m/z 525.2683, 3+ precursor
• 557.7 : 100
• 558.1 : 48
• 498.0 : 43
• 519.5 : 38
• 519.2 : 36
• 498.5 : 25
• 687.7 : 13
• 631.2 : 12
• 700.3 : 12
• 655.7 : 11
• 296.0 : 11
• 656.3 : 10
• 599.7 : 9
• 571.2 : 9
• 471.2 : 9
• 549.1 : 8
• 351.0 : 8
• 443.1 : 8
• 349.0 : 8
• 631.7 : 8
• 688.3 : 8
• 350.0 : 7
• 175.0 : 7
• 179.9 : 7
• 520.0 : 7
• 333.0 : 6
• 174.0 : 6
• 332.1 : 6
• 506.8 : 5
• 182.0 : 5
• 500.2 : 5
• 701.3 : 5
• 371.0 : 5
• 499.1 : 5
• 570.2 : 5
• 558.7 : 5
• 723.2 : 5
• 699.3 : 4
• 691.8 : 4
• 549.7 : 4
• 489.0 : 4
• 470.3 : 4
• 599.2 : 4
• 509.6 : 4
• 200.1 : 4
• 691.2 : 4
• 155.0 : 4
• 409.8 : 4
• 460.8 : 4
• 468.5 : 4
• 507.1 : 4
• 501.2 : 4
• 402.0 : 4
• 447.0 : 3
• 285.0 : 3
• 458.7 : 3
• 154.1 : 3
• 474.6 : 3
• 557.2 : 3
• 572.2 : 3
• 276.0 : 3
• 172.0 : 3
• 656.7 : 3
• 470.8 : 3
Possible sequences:
#1 QALM(ox)PFERNPAQR 0.99
Chemical formula: C67H108N22O20S
Precursor error: -0.0 ppm
Bond coverage: 6 of 12
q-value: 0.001
Organism: Cupriavidus necator
Observed mass: 1572.783 Da
Residues whose order the peaks leave open: Q1-A2, F6-N9, P10-Q12
Identified fragments: 172.0 [a2], 175.0 [y1], 200.1 [b2], 296.0 [b3-17], 443.1 [b4-17], 471.2 [y4], 519.5 [prec-18(3+)], 557.2 [b5], 557.7 [y9(2+)], 631.2 [y10(2+)], 687.7 [y11(2+)], 700.3 [b12(2+)]

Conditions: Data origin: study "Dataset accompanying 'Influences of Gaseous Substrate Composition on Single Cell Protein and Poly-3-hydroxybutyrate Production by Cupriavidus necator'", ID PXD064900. Sample from Cupriavidus necator H16. The sample: strain: H16 (ATCC 17699); material: cell pellet; medium: defined minimal medium DSM 55 modified. The proteins underwent trypsin digestion. Run on Orbitrap Fusion Lumos. Fragment tolerance: 0.5 m/z.